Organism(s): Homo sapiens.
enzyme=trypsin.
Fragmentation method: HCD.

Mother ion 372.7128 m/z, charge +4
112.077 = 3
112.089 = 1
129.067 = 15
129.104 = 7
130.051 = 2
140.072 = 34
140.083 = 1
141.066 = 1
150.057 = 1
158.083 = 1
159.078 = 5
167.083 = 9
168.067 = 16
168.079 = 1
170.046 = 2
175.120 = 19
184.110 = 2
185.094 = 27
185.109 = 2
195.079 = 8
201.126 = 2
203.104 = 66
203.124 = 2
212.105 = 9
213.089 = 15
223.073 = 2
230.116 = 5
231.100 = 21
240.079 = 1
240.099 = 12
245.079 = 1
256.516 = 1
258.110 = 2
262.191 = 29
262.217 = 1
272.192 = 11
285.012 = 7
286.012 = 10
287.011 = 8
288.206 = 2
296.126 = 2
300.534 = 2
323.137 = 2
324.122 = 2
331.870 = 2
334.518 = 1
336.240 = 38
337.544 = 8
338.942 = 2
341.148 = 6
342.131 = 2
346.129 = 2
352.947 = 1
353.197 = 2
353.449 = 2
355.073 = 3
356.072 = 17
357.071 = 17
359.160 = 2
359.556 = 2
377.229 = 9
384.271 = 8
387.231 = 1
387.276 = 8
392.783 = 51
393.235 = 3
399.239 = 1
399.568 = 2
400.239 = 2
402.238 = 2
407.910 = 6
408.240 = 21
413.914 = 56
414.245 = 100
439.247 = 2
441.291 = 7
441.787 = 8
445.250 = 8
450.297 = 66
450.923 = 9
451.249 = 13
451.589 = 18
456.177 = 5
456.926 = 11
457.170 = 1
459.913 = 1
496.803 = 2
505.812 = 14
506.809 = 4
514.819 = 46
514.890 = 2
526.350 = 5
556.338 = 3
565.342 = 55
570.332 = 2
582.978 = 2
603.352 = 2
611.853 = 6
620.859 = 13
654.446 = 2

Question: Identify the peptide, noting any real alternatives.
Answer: TEQTEDLKRVLR (confident, 99%)

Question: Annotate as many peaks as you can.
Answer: 112.089 imm. R-NH3, 175.120 y1+, 203.104 a2+, 212.105 internal-QT-H2O, 213.089 b2-H2O+, 230.116 internal-QT, 231.100 b2+, 240.099 internal-EQ-H2O, 245.079 internal-ED, 258.110 internal-EQ, 262.191 y6+++, 272.192 y4++, 288.206 y2+, 300.534 y7+++, 336.240 y5++, 341.148 b3-H2O+, 342.131 b3-NH3+, 346.129 internal-TED, 359.160 b3+, 377.229 y9+++, 384.271 y6-NH3++, 387.276 y3+, 392.783 y6++, 441.291 y7-H2O++, 441.787 y7-NH3++, 450.297 y7++, 505.812 y8-H2O++, 514.819 y8++, 526.350 y4-NH3+, 556.338 y9-H2O++, 565.342 y9++, 620.859 y10-NH3++, 654.446 y5-NH3+

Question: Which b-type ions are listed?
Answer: b2 and b3.

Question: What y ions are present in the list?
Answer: y1, y2, y3, y4, y5, y6, y7, y8 and y9.